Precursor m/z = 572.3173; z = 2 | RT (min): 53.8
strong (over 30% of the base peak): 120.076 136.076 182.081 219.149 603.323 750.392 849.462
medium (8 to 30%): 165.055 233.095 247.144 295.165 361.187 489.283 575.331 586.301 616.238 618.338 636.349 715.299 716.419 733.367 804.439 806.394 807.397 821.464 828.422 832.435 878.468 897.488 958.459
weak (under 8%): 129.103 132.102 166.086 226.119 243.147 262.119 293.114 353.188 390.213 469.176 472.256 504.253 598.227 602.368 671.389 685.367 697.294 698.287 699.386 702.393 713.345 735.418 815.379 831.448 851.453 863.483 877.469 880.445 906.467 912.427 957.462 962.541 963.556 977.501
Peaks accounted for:
m/z 136.076: imm Y
m/z 182.081: y1
m/z 219.149: a2
m/z 243.147: internal NK
m/z 247.144: b2
m/z 262.119: internal FN
m/z 295.165: y2
m/z 361.187: b3
m/z 390.213: internal NKF
m/z 472.256: b4-NH3
m/z 489.283: b4
m/z 504.253: internal NKFN
m/z 618.338: b5-H2O
m/z 636.349: b5
m/z 733.367: b6-NH3
m/z 750.392: b6
m/z 821.464: a7
m/z 831.448: b7-H2O
m/z 832.435: b7-NH3
m/z 849.462: b7
m/z 897.488: y7
m/z 962.541: b8
Sequence: FVNKFNVLY 99%
PTMs: none
Molecular formula: C57H82N12O13
Monoisotopic mass: 1142.6124 Da
Cleavages seen: 7 of 8
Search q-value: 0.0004
Source protein: COP9 signalosome complex subunit 6 (COPS6, Q7L5N1)
Taxon: Homo sapiens
Measured neutral mass: 1142.620 Da

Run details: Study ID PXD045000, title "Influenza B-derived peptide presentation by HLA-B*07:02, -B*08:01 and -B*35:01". Sample origin: Homo sapiens. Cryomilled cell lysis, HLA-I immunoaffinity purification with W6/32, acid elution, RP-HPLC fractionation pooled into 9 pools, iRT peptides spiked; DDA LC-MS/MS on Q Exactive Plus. Conditions of this sample: strain: C1R.B*35:01; material: B-lymphoblastoid cells; genotype: transfected with HLA-B*35:01; treatment: uninfected; extract: HLA class I peptides immunopurified with W6/32 antibody; fraction: pool 5. Sample preparation did not include digestion with a protease.